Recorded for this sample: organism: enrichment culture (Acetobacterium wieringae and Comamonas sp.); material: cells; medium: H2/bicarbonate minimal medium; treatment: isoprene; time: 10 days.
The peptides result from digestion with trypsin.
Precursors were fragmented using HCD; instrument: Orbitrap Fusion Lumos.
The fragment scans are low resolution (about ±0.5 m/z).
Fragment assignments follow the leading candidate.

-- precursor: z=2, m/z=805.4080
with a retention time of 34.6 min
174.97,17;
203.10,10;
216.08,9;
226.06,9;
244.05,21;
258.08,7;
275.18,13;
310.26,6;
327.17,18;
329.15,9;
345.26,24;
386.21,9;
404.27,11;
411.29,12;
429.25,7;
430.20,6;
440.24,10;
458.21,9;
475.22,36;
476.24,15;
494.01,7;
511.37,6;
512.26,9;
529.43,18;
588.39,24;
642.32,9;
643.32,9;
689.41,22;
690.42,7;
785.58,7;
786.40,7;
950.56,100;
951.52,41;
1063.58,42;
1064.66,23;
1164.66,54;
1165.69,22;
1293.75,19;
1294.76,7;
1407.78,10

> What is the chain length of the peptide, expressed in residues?
It contains 14 residues.

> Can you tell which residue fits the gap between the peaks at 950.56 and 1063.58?
Difference 113.02, in line with leucine or isoleucine (L/I) (residue mass 113.08).

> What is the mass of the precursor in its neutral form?
First m/z − 1.00728, then × 2: 1608.801 Da.

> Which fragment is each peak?
203.10: b2, 258.08: y2-17, 275.18: y2, 386.21: y3-18, 404.27: y3, 429.25: b4-17, 458.21: y4-17, 475.22: y4, 476.24: y4+i, 588.39: y5, 642.32: b6-18, 643.32: b6-17, 689.41: y6, 690.42: y6+i, 785.58: y7-18, 786.40: y7-17, 950.56: y8, 951.52: y8+i, 1063.58: y9, 1064.66: y9+i, 1164.66: y10, 1165.69: y10+i, 1293.75: y11, 1294.76: y11+i, 1407.78: y12

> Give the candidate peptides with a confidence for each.
TTNETIFNTIAEQK 0.99